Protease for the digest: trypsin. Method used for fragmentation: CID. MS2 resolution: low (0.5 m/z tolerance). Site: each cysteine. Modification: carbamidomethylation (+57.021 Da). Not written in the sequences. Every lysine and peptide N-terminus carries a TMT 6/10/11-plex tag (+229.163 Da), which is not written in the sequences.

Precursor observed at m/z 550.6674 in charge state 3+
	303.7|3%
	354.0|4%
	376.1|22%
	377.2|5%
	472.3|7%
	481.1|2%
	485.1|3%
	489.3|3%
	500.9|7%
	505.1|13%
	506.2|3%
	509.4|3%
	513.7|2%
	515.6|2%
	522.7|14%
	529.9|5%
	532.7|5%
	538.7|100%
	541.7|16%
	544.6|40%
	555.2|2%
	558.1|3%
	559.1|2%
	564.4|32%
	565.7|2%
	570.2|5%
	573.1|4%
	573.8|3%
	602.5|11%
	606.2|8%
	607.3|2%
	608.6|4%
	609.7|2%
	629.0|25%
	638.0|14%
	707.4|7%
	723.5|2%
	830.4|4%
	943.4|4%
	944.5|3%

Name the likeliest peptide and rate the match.
#1 VQIPYLTTEK (0.99)

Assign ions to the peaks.
376.1 [y1], 505.1 [y2], 606.2 [y3], 303.7 [y3(2+)], 707.4 [y4], 570.2 [b3], 830.4 [b5], 943.4 [b6], 472.3 [b6(2+)], 522.7 [b7(2+)], 638.0 [b9(2+)], 513.7 [b7-H2O(2+)], 564.4 [b8-H2O(2+)], 629.0 [b9-H2O(2+)], 544.6 [prec-H2O(3+)], 377.2 [y1 M+1], 506.2 [y2 M+1], 607.3 [y3 M+1], 944.5 [b6 M+1]